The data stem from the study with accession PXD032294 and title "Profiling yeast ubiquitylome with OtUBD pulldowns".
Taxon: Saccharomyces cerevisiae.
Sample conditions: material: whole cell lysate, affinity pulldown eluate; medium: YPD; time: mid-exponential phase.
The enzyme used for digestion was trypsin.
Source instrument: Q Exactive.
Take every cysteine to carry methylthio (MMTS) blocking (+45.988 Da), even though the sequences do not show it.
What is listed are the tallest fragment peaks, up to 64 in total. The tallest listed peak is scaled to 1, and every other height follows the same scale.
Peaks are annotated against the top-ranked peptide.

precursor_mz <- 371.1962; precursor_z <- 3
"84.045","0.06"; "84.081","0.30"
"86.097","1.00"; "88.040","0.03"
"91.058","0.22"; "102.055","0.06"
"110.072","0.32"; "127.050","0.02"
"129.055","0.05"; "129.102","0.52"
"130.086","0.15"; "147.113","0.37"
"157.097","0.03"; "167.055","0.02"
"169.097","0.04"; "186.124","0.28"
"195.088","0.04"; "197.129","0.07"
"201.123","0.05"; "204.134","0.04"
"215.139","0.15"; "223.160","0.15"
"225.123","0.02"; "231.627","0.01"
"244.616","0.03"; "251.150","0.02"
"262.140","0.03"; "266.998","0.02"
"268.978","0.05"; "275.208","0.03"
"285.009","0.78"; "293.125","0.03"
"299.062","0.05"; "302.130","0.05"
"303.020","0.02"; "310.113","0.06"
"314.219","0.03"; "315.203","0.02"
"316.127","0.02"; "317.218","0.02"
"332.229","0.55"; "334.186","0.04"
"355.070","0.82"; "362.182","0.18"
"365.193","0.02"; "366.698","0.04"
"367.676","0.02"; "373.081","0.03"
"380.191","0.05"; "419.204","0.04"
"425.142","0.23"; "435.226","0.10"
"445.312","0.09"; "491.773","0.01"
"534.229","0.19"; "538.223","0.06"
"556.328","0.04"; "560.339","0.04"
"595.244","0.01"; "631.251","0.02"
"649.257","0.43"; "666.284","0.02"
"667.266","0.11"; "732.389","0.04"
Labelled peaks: 147.113 (y1); 275.208 (y2); 332.229 (y3); 445.312 (y4); 223.160 (y4^2); 560.339 (y5); 732.389 (y7); 366.698 (y7^2); 435.226 (y8^2); 491.773 (y9^2); 380.191 (b3); 667.266 (b6); 129.102 (y1-H2O); 130.086 (y1-NH3); 314.219 (y3-H2O); 315.203 (y3-NH3); 225.123 (b2-H2O); 362.182 (b3-H2O); 419.204 (b4-H2O); 534.229 (b5-H2O); 649.257 (b6-H2O); 102.055 (a1); 215.139 (a2); 365.193 (parent-H2O^3); 186.124 (GK internal); 195.088 (HG internal); 251.150 (LH internal); 310.113 (HGD internal); 425.142 (HGDD internal); 84.045 (Imm-E-H2O); 84.081 (Imm-K-NH3); 86.097 (Imm-L/I); 88.040 (Imm-D); 110.072 (Imm-H)
Peptide candidates:
- ELHGDDIGKK	99%
Modified residues: none
Theoretical neutral mass: 1110.5669 Da
Mass error: -0.1 ppm
Bond coverage: 8 of 9
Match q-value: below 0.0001
Protein's organism: Saccharomyces cerevisiae